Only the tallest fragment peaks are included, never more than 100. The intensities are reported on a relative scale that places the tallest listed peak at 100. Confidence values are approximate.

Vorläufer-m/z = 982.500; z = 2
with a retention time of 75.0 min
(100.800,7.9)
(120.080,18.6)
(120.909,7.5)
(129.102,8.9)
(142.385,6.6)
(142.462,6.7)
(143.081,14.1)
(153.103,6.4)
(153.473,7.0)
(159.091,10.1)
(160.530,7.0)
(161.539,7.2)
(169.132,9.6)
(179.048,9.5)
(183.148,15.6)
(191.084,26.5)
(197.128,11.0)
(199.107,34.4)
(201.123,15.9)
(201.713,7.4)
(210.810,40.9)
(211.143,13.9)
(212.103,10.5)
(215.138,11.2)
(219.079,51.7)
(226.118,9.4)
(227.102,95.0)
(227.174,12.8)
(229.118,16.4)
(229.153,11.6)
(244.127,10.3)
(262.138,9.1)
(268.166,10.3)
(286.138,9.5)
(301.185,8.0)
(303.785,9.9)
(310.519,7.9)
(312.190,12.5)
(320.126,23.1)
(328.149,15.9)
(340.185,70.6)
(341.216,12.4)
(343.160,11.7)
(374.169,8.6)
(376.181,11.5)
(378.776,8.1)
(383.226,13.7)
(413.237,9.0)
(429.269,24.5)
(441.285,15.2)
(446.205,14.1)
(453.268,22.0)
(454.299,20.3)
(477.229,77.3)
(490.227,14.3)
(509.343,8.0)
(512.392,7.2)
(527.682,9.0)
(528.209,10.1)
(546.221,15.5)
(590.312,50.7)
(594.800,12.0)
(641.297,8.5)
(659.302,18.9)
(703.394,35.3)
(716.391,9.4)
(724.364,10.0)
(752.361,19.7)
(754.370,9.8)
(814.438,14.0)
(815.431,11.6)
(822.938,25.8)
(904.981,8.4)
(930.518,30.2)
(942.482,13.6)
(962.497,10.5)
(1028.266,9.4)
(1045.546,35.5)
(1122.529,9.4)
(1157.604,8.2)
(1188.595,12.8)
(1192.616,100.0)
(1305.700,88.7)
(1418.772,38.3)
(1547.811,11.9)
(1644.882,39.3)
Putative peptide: SMTPEILFDNIIITNDK, almost certain
PTMs: none
Theoretical neutral mass: 1962.9972 Da
Intensity explained: 67%
Cleavages seen: 13 of 16
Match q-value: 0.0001
Protein: Calnexin-like (LOC116292589, A0A6P8HHA9)
Position in protein: 443-459
Fragment ions: y2+ 262.138 | y3+ 376.181 | y4+ 477.229 | y5+ 590.312 | y6+ 703.394 | y8+ 930.518 | y9+ 1045.546 | y10+ 1192.616 | y11+ 1305.700 | y12+ 1418.772 | y13+ 1547.811 | y14+ 1644.882 | y14++ 822.938 | b2+ 219.079 | b3+ 320.126 | b5+ 546.221 | b6+ 659.302 | y1-H2O+ 129.102 | y2-H2O+ 244.127 | y14-NH3++ 814.438 | b5-H2O+ 528.209 | b6-H2O+ 641.297 | b7-H2O+ 754.370 | a2+ 191.084 | internal IT-H2O 197.128 | internal TP 199.107 | internal IT 215.138 | internal PE 227.102 | internal IL 227.174 | internal TPE 328.149 | internal PEI 340.185 | internal NII 341.216 | internal DNI 343.160 | internal PEIL 453.268 | internal NIII 454.299 | internal LFDN 490.227 | imm. F 120.080

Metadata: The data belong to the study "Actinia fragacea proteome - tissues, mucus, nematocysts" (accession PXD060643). Origin (species): Actinia fragacea. Sample details: extract: SDT buffer protein extract, trypsin digest. Proteins were digested with trypsin. Which instrument and fragmentation? Q Exactive HF and HCD.